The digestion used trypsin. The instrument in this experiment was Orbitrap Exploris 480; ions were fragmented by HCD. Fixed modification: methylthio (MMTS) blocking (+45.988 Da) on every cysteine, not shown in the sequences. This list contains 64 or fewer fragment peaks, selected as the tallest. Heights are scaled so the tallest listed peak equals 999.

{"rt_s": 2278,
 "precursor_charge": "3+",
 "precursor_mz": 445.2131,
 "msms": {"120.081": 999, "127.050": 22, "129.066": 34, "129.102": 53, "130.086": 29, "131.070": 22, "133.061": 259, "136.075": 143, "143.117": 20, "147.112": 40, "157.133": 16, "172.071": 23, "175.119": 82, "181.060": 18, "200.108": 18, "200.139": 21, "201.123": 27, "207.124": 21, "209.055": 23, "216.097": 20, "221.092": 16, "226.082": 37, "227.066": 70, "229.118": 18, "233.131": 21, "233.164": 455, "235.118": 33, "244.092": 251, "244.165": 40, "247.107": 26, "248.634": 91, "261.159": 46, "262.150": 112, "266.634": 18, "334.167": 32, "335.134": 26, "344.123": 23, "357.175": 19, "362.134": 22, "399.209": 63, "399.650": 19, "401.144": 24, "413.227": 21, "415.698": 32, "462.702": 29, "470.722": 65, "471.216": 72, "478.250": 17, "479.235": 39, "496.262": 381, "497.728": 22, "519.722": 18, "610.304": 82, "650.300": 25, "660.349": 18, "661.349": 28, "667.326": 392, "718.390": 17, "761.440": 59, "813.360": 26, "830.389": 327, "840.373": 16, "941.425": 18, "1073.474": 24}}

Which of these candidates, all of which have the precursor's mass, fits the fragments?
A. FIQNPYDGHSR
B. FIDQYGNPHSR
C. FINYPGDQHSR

B, which is FIDQYGNPHSR.

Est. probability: 0.99
Fragment annotation: 120.081 = immonium F; 136.075 = immonium Y; 172.071 = internal GN; 175.119 = y1; 200.108 = y3++; 201.123 = internal ID-CO; 207.124 = internal PH-CO; 216.097 = internal DQ-CO; 221.092 = internal YG; 229.118 = internal ID; 233.164 = a2; 235.118 = internal PH; 244.092 = internal DQ; 248.634 = y4++; 261.159 = b2; 262.150 = y2; 334.167 = y6++; 335.134 = internal YGN; 357.175 = internal IDQ; 399.209 = y3; 415.698 = y7++; 470.722 = y8-H2O++; 471.216 = y8-NH3++; 478.250 = y4-H2O; 479.235 = y4-NH3; 496.262 = y4; 610.304 = y5; 650.300 = y6-NH3; 667.326 = y6; 813.360 = y7-NH3; 830.389 = y7; 941.425 = y8-NH3; 1073.474 = y9